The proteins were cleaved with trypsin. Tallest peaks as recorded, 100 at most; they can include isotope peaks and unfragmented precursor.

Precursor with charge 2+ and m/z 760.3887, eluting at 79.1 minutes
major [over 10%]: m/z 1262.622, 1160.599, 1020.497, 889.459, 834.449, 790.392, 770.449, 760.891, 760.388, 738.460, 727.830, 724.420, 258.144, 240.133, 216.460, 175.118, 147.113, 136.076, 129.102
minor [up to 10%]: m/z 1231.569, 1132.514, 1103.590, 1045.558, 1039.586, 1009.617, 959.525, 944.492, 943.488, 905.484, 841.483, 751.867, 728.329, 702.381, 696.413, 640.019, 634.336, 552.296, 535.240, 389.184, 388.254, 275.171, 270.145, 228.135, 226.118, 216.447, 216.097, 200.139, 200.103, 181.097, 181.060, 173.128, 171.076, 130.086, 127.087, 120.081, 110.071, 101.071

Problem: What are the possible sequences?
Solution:
#1 KEELMVSAEDLQK [0.99]

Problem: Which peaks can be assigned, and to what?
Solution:
760.39: p++
760.89: p++ isotope
129.10: y1-H2O+
147.11: y1+
790.39: y7+
1020.50: y9+
889.46: y8+
258.14: b2+
240.13: b2-H2O+
1262.62: y11+
130.09: y1-NH3+
1132.51: b10+
275.17: y2+
751.87: p-NH3++
388.25: y3+
389.18: internal MVSA
101.07: immonium Q

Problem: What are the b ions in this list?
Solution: b2 and b10.